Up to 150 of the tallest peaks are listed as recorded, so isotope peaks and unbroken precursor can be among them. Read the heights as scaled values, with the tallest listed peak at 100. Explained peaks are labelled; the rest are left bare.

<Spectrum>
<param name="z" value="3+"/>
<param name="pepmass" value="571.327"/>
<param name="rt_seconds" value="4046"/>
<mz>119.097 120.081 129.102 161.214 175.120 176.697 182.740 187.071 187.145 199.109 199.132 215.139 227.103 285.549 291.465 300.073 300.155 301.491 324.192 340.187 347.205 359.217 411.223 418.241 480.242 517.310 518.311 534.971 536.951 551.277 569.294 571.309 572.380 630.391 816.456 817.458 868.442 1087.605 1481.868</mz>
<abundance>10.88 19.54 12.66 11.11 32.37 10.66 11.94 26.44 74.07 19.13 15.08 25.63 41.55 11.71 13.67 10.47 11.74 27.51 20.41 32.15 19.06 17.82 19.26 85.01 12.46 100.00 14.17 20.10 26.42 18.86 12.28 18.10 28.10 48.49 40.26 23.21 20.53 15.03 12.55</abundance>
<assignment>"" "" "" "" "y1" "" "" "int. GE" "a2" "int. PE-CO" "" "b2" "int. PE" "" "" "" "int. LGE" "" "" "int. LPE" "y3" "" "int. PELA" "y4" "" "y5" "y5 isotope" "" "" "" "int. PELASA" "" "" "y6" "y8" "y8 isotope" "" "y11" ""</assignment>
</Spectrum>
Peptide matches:
  TLPELASALGELVATAR [99%]
Modifications: none; Chemical formula: C75H130N20O25; Intensity explained: 65%; Bonds covered: 8 of 16; Observed mass: 1710.959 Da; Order not shown by the fragments: T1-L2, P3-A6, S7-L9, G10-E11, T15-A16

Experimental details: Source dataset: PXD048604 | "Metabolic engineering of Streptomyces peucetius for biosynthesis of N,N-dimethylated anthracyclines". The analysed material came from Streptomyces peucetius subsp. caesius. enzyme=trypsin. The spectra come from Q Exactive HF, and fragmentation was by HCD.